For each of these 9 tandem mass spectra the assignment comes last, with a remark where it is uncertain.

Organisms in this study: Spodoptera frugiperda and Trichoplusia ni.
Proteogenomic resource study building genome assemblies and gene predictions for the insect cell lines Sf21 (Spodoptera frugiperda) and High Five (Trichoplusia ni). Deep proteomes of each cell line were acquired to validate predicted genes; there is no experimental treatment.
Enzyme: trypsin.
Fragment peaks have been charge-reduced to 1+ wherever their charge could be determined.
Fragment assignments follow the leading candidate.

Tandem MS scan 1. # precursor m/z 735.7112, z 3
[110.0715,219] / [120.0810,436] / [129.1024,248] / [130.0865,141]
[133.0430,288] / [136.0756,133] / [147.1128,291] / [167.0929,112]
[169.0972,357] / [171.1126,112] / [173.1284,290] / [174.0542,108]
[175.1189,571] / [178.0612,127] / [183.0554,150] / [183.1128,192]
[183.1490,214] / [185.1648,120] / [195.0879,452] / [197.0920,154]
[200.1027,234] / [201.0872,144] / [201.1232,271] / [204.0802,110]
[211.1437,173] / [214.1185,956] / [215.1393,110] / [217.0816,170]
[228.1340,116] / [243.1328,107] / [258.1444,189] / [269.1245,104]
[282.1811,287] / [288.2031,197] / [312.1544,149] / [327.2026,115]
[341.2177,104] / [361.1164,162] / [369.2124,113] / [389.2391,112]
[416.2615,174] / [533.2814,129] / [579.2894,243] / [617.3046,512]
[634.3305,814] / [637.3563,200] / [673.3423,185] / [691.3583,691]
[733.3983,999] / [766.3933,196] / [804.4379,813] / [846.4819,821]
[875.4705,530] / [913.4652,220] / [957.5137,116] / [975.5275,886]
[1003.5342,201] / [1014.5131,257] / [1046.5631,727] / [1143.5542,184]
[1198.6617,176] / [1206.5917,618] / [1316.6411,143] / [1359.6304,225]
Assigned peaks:
147.1128  y1
579.2894  y4
214.1185  b2
327.2026  b3
129.1024  y1-H2O
130.0865  y1-NH3
258.1444  y2-NH3
875.4705  y7-NH3
197.0920  b2-NH3
Call: VNLPALSPTM(ox)ESGSIINW(kyn)QK
P(correct): 0.40
Alternative assignments: none of these (confidence 0.60)

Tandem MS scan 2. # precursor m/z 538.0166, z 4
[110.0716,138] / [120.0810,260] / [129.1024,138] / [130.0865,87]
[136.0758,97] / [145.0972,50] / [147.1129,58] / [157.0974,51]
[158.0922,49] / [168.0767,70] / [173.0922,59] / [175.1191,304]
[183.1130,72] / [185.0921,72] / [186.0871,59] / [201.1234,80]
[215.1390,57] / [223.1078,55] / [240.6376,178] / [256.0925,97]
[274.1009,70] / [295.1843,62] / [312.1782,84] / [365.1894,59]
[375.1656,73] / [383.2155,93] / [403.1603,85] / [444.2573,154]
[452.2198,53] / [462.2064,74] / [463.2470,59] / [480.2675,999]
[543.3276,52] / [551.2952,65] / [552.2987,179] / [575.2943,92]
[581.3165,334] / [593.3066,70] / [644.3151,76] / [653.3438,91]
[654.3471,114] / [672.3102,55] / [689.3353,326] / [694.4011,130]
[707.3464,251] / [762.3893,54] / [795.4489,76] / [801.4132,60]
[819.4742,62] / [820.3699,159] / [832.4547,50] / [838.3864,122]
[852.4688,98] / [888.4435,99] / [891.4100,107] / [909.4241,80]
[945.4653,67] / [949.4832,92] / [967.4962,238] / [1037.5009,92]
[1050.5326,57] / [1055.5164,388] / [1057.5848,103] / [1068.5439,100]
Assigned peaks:
175.1191  y1
312.1782  y2
383.2155  y3
480.2675  y4
240.6376  y4++
581.3165  y5
694.4011  y6
795.4489  y7
852.4688  y8
967.4962  y9
1068.5439  y10
593.3066  b5
707.3464  b6
838.3864  b7
909.4241  b8
158.0922  y1-NH3
949.4832  y9-H2O
1050.5326  y10-H2O
462.2064  b4-H2O
575.2943  b5-H2O
689.3353  b6-H2O
820.3699  b7-H2O
891.4100  b8-H2O
201.1234  a2
145.0972  int. AT-CO
173.0922  int. AT
215.1390  int. TL
256.0925  int. TN(deam)G-H2O
274.1009  int. TN(deam)G
110.0716  Imm-H
Call: EVNHLNMAATTN(deam)GTLTPAHR
P(correct): 0.90
Intensity explained: 60%

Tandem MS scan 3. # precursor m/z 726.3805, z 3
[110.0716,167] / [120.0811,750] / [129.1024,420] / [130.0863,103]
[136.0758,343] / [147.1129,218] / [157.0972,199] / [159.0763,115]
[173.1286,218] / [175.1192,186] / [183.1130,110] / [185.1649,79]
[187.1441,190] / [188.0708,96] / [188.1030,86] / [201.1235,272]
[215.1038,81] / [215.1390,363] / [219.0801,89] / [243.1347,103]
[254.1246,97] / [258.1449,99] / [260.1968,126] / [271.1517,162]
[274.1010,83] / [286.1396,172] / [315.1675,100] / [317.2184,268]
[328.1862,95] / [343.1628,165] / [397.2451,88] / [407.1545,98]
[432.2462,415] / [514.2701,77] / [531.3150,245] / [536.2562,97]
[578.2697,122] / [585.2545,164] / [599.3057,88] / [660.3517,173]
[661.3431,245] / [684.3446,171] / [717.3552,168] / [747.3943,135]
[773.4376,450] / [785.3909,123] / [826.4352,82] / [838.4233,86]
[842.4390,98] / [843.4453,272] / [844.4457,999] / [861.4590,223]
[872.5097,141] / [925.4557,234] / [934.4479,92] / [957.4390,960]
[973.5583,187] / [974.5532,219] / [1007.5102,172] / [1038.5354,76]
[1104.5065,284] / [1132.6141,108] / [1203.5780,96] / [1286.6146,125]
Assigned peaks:
147.1129  y1
260.1968  y2
317.2184  y3
432.2462  y4
531.3150  y5
660.3517  y6
773.4376  y7
872.5097  y8
973.5583  y9
271.1517  b2
684.3446  b6
785.3909  b7
957.4390  b9
1104.5065  b10
1203.5780  b11
129.1024  y1-H2O
130.0863  y1-NH3
254.1246  b2-NH3
1286.6146  b12-H2O
286.1396  int. PTS
120.0811  Imm-F
974.5532  y9 M+1
Call: NRPTSQTGDFVTVIEVN(deam)GLK as its M+1 isotope
P(correct): 0.90
Intensity explained: 46%

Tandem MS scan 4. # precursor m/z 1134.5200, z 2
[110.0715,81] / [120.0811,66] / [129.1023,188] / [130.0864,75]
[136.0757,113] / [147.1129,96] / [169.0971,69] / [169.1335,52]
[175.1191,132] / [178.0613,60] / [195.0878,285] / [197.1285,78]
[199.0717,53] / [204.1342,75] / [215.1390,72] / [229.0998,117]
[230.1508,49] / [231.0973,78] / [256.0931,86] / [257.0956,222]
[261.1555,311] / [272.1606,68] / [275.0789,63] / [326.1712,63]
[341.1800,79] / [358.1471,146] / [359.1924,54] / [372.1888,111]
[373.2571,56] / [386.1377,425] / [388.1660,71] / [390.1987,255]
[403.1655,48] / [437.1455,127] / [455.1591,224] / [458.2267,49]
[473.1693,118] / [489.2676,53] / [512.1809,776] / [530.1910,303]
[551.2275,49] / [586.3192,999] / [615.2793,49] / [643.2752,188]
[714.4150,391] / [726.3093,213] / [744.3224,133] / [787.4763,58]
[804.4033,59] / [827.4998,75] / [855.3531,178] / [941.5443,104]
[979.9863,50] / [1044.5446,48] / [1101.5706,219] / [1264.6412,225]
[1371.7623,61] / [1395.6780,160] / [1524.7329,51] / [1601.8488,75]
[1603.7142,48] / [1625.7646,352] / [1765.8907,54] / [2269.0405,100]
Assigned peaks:
147.1129  y1
204.1342  y2
261.1555  y3
390.1987  y4
489.2676  y5
586.3192  y6
714.4150  y7
827.4998  y8
941.5443  y9
1101.5706  y10
1264.6412  y11
1395.6780  y12
1625.7646  y14
257.0956  b2
386.1377  b3
473.1693  b4
530.1910  b5
643.2752  b6
744.3224  b7
129.1023  y1-H2O
130.0864  y1-NH3
372.1888  y4-H2O
455.1591  b4-H2O
512.1809  b5-H2O
726.3093  b7-H2O
855.3531  b8-H2O
229.0998  a2
358.1471  a3
615.2793  a6
169.1335  int. PV-CO
197.1285  int. PV
215.1390  int. IT
231.0973  int. TE
272.1606  int. GIT
275.0789  int. C(cam)N
326.1712  int. PVE
359.1924  int. SGIT
388.1660  int. C(cam)NI
551.2275  int. YC(cam)NI
136.0757  Imm-Y
Call: C(pyrocam)LESGITEMYC(cam)NIKPVEGGK
P(correct): 0.75
Alternative assignments: none of these (confidence 0.25)

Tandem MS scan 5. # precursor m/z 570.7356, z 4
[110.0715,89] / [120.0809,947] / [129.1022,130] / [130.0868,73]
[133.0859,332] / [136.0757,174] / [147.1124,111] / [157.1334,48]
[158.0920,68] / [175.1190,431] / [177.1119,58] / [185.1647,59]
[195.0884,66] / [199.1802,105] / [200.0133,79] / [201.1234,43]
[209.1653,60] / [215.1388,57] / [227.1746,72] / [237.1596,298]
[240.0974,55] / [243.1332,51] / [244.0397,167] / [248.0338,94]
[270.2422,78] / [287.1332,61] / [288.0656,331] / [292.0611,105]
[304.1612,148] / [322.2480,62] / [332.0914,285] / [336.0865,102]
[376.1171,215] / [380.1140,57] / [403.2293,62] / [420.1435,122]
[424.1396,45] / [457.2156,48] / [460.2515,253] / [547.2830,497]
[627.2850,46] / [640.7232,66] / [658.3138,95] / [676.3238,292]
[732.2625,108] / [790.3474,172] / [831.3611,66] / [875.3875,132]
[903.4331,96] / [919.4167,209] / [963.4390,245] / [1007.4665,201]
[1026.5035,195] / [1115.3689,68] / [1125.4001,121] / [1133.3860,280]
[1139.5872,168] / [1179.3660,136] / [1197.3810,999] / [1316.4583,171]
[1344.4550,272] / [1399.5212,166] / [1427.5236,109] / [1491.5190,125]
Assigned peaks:
175.1190  y1
304.1612  y2
403.2293  y3
460.2515  y4
547.2830  y5
676.3238  y6
1197.3810  b10
1344.4550  b11
1491.5190  b12
158.0920  y1-NH3
287.1332  y2-NH3
658.3138  y6-H2O
1133.3860  b10-CH4SO
1179.3660  b10-H2O
1427.5236  b12-CH4SO
1316.4583  a11
215.1388  int. LE-CO
243.1332  int. LE
120.0809  Imm-F
Call: M(ox)QDSFFNTGDFFLESGVER with a calcium ion in place of two protons (+37.947 Da) (unlocalised)
P(correct): 0.90

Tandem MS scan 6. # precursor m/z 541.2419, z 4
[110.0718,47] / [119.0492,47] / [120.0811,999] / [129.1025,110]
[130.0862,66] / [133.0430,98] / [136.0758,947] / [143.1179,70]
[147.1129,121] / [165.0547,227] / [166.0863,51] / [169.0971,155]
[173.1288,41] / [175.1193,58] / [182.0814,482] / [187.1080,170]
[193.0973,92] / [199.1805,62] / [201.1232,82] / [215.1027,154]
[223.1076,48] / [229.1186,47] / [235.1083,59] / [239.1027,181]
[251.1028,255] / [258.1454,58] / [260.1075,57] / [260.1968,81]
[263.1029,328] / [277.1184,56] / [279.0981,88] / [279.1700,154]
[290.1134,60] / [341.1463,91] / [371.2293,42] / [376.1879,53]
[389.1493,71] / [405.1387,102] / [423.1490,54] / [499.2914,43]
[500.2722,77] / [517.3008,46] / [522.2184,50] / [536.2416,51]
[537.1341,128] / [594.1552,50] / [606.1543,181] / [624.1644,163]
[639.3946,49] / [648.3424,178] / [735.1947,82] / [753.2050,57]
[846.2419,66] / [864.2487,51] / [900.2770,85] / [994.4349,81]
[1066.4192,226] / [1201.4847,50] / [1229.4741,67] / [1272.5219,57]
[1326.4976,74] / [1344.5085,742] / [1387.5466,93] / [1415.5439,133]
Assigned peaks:
147.1129  y1
260.1968  y2
517.3008  y4
648.3424  y5
201.1232  b2
1066.4192  b9
1229.4741  b10
1344.5085  b11
1415.5439  b12
129.1025  y1-H2O
130.0862  y1-NH3
371.2293  y3-H2O
499.2914  y4-H2O
500.2722  y4-NH3
1326.4976  b11-H2O
173.1288  a2
1201.4847  a10
1387.5466  a12
389.1493  int. MQE
133.0430  Imm-C(cam)
136.0758  Imm-Y
Call: VTIIC(cam)DPNDYDAVMQELK, carrying a calcium ion in place of two protons (+37.947 Da) at an undetermined site
P(correct): 0.90

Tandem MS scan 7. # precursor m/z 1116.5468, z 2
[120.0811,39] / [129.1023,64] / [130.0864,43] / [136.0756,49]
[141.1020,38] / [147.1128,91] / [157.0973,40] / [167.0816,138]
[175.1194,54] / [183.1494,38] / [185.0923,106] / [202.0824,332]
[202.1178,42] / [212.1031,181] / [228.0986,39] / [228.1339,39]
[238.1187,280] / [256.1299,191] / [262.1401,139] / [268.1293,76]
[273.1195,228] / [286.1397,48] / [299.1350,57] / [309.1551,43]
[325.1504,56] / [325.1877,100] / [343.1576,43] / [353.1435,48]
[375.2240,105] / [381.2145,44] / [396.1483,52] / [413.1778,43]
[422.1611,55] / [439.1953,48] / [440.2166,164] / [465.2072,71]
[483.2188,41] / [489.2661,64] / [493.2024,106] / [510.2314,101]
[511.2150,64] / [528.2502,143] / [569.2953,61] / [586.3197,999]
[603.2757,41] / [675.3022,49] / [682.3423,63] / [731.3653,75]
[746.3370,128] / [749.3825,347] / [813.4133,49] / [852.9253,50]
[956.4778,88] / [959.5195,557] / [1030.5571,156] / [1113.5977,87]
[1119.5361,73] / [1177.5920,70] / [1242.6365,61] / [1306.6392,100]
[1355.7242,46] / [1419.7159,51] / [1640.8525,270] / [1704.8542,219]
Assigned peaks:
147.1128  y1
262.1401  y2
375.2240  y3
489.2661  y4
586.3197  y5
749.3825  y6
959.5195  y8
1030.5571  y9
1177.5920  y10
1306.6392  y11
1419.7159  y12
1704.8542  y15
852.9253  y15++
202.0824  b2
273.1195  b3
129.1023  y1-H2O
130.0864  y1-NH3
569.2953  y5-NH3
731.3653  y6-H2O
1113.5977  y10-CH4SO
1242.6365  y11-CH4SO
1355.7242  y12-CH4SO
1640.8525  y15-CH4SO
353.1435  b4-NH3
439.1953  b5-H2O
510.2314  b6-H2O
511.2150  b6-NH3
157.0973  int. PS-CO
167.0816  int. PS-H2O
185.0923  int. PS
212.1031  int. PN
228.1339  int. NI
238.1187  int. APS-H2O
256.1299  int. APS
268.1293  int. PST-H2O
286.1397  int. PST
325.1877  int. PNI
440.2166  int. PNID
675.3022  int. PSTLEM(ox)
136.0756  Imm-Y
Call: SNAPSAPSTLEM(ox)APIYPNIDK
P(correct): 0.99
Intensity explained: 80%
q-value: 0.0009

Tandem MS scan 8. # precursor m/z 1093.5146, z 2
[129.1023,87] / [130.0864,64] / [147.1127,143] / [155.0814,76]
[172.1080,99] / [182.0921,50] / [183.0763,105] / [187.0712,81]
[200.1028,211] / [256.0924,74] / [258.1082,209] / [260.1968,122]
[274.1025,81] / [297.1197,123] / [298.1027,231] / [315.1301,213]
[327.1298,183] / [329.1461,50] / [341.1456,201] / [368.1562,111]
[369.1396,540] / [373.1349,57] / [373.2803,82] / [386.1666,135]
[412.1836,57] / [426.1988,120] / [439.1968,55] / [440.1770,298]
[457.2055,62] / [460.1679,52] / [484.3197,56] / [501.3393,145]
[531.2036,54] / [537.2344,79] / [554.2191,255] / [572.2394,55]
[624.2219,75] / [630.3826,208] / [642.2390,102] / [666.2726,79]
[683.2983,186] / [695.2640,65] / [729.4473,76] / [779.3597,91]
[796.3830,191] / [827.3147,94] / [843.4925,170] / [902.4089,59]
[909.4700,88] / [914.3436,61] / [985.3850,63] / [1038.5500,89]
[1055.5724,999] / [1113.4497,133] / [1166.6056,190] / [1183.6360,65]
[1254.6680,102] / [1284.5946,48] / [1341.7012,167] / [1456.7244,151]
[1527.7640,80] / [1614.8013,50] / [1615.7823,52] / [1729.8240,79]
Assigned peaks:
147.1127  y1
260.1968  y2
373.2803  y3
501.3393  y4
630.3826  y5
729.4473  y6
843.4925  y7
1055.5724  y9
1183.6360  y10
1254.6680  y11
1341.7012  y12
1456.7244  y13
1527.7640  y14
1614.8013  y15
1729.8240  y16
200.1028  b2
315.1301  b3
386.1666  b4
457.2055  b5
129.1023  y1-H2O
130.0864  y1-NH3
1038.5500  y9-NH3
1166.6056  y10-NH3
182.0921  b2-H2O
183.0763  b2-NH3
297.1197  b3-H2O
298.1027  b3-NH3
368.1562  b4-H2O
369.1396  b4-NH3
439.1968  b5-H2O
440.1770  b5-NH3
554.2191  b6-H2O
642.2390  b7-NH3
827.3147  b9-H2O
914.3436  b10-H2O
985.3850  b11-H2O
1113.4497  b12-H2O
172.1080  a2
187.0712  int. AD
256.0924  int. ADS-H2O
258.1082  int. EQ
274.1025  int. ADS
327.1298  int. PDN
329.1461  int. DNV
341.1456  int. QPD
373.1349  int. DAAD
412.1836  int. AQPD
426.1988  int. PDNV
683.2983  int. PDNVEQ
Call: QADAADSADSAQPDNVEQLIK
P(correct): 0.99
Intensity explained: 87%
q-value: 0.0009

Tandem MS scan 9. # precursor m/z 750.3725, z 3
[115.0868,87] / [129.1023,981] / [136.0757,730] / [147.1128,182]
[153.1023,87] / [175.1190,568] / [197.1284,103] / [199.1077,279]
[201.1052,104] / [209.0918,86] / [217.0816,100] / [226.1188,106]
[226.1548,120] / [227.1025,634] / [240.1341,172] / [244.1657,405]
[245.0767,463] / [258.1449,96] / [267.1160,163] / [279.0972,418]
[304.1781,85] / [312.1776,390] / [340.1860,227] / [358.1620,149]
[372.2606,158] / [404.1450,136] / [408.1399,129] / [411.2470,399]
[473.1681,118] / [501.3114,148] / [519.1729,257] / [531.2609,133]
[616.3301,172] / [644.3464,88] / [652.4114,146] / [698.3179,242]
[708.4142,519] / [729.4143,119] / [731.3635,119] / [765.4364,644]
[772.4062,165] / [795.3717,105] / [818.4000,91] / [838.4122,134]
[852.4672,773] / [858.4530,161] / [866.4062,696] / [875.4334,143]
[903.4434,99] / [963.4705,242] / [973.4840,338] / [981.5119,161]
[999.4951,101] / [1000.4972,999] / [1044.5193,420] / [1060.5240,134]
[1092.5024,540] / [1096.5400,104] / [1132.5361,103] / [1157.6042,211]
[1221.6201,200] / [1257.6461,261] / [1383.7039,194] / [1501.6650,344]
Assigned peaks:
175.1190  y1
531.2609  y4
644.3464  y5
772.4062  y6
903.4434  y7
1000.4972  y8
973.4840  y18++
304.1781  b2
875.4334  b8
1132.5361  b11-H2O
Call: FRPTTSGQSTSVPMQINNQR
P(correct): 0.90
Intensity explained: 16%
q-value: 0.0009